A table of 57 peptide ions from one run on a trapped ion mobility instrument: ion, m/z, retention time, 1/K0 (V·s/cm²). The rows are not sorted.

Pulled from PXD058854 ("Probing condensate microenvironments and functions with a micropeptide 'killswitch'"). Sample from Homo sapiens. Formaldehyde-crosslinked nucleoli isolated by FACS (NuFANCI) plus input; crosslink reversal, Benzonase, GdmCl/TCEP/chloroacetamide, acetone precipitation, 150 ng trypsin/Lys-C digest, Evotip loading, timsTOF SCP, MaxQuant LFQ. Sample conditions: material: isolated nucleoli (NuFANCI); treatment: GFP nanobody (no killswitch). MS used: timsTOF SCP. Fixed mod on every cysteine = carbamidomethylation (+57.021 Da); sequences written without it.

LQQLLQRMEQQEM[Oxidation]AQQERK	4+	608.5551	30.4	0.840
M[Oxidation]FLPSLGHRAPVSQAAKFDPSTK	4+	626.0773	32.3	0.914
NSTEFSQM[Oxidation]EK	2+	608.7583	12.6	0.880
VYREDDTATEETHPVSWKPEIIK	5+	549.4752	30.9	0.873
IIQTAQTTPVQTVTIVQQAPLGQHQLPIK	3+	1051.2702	44.6	1.200
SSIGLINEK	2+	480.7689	25.4	0.839
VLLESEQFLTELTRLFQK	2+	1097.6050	63.2	1.376
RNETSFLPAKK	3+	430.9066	16.8	0.736
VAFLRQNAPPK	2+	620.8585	21.4	0.955
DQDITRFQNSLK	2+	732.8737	27.8	1.040
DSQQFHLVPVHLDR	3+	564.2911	36.1	0.821
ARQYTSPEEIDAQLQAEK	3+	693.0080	29.5	0.949
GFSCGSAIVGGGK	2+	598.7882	23.7	0.901
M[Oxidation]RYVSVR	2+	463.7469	12.9	0.818
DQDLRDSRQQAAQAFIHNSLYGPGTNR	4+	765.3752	35.0	0.975
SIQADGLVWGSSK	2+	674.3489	35.4	0.954
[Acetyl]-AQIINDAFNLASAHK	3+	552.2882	26.6	0.815
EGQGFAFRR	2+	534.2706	19.6	0.855
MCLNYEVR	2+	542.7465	27.6	0.892
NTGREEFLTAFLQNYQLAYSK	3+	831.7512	53.8	1.077
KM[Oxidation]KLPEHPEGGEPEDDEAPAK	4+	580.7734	14.0	0.842
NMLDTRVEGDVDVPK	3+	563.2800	31.1	0.830
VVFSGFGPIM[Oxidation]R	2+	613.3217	40.6	0.915
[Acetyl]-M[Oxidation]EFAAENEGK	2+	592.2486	21.5	0.933
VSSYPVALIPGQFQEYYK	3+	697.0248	50.4	0.924
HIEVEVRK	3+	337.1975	13.4	0.659
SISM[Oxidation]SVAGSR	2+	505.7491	13.7	0.806
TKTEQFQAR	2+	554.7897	11.5	0.867
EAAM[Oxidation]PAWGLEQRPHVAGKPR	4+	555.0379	23.0	0.872
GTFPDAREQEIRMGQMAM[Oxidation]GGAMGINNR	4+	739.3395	36.4	0.978
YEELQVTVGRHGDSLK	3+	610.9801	25.5	0.872
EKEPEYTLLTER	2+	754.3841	29.5	1.009
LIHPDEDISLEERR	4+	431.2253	26.6	0.762
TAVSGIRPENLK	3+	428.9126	21.7	0.814
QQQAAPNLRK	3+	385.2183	11.6	0.702
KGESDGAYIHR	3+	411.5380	11.6	0.704
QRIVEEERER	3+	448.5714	11.2	0.752
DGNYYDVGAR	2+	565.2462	19.7	0.846
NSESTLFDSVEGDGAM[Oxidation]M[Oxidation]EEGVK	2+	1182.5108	36.0	1.244
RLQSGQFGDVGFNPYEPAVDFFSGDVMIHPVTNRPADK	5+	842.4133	54.4	1.017
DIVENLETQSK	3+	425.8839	29.4	0.718
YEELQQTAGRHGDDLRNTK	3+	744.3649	15.7	0.927
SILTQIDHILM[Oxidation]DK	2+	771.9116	54.3	1.075
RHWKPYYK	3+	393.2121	12.2	0.715
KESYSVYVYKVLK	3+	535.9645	33.2	0.824
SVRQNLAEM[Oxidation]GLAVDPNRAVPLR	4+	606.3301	40.5	0.907
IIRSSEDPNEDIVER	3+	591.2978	21.0	0.789
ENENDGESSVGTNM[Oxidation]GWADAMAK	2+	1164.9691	30.3	1.223
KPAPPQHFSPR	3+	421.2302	13.2	0.802
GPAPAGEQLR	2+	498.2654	15.2	0.833
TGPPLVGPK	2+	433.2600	21.6	0.756
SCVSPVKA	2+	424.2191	15.1	0.758
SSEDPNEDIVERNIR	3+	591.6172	24.1	0.832
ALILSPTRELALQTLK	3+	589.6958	44.2	0.874
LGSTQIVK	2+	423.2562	17.9	0.757
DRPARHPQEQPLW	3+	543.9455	23.8	0.824
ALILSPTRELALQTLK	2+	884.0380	44.2	1.187